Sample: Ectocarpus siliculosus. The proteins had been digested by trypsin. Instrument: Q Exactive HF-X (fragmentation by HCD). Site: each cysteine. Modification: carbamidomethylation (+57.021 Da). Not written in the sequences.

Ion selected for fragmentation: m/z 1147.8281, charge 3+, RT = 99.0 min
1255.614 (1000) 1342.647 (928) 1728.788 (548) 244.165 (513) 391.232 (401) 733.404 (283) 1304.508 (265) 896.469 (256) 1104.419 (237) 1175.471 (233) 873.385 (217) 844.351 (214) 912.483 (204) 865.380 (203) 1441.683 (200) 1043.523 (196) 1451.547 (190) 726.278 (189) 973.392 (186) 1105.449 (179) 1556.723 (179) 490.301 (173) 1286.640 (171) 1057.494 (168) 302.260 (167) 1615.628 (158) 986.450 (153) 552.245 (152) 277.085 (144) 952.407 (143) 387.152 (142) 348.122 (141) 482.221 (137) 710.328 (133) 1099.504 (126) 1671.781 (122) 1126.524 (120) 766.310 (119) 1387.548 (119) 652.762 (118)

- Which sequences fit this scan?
  KM[Oxidation]EFYEEMAEM[Oxidation]YVGDDVSPDFYGWVFPK
Match probability: 0.99

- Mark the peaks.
  244.165 (y2); 277.085 (M[Oxidation]E internal); 348.122 (AEM[Oxidation] internal); 387.152 (VGDD internal); 391.232 (y3); 490.301 (y4); 552.245 (b4); 652.762 (b10^2); 726.278 (b11^2); 733.404 (y6); 844.351 (b6); 896.469 (y7); 973.392 (b7); 1043.523 (y8); 1104.419 (b8); 1175.471 (b9); 1255.614 (y10); 1304.508 (b10); 1342.647 (y11); 1387.548 (b11-64); 1451.547 (b11); 1556.723 (y13); 1671.781 (y14); 1728.788 (y15)

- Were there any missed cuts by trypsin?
  1: after K1.

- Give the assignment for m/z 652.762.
  The peak at m/z 652.762 is b10^2: the first 10 residues (KMEFYEEMAE), charge 2+.

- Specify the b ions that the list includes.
  b4, b6, b7, b8, b9, b10 and b11.

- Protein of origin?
  Geranylgeranyl diphosphate reductase, chloroplastic (GGR, D7FRX5), residues 241 to 268.